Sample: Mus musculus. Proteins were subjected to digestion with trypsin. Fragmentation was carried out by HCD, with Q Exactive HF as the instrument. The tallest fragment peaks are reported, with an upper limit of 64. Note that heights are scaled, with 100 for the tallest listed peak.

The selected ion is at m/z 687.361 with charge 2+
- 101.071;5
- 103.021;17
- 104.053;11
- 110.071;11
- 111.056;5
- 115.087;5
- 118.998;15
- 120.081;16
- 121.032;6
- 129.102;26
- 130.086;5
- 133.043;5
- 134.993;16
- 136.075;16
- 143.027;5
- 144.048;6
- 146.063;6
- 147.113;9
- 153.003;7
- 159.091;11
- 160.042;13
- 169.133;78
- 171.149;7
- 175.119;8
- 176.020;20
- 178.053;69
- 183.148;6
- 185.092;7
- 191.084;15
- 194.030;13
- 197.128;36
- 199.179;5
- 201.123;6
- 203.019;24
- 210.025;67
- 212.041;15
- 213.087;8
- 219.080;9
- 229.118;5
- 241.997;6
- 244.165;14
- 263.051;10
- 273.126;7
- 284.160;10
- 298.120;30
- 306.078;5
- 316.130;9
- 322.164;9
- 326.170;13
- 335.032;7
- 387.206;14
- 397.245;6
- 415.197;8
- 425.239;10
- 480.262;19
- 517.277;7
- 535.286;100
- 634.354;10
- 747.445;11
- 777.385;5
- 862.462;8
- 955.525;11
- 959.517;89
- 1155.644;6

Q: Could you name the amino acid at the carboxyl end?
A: Lysine (K)

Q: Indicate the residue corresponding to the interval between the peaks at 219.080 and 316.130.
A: The gap amounts to 97.050; the matching residue is proline (P) at residue mass 97.053.

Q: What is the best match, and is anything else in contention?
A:
#1 MSPVPDLVPGSFK (confident, 99%)

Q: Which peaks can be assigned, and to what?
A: [(535.286, "y(5)"), (959.517, "y(9)"), (298.120, "b(3)-H2O"), (129.102, "y(1)-H2O"), (480.262, "y(9)++"), (120.081, "immonium F"), (191.084, "a(2)"), (387.206, "a(4)"), (326.170, "int PDL"), (104.053, "immonium M"), (747.445, "y(7)"), (634.354, "y(6)"), (284.160, "int SPV"), (425.239, "int VPDL"), (316.130, "b(3)"), (147.113, "y(1)"), (219.080, "b(2)"), (415.197, "b(4)"), (862.462, "y(8)"), (517.277, "y(5)-H2O"), (1155.644, "y(11)"), (130.086, "y(1)-NH3")]

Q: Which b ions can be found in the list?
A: b2, b3 and b4.

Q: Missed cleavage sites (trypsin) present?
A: There are none.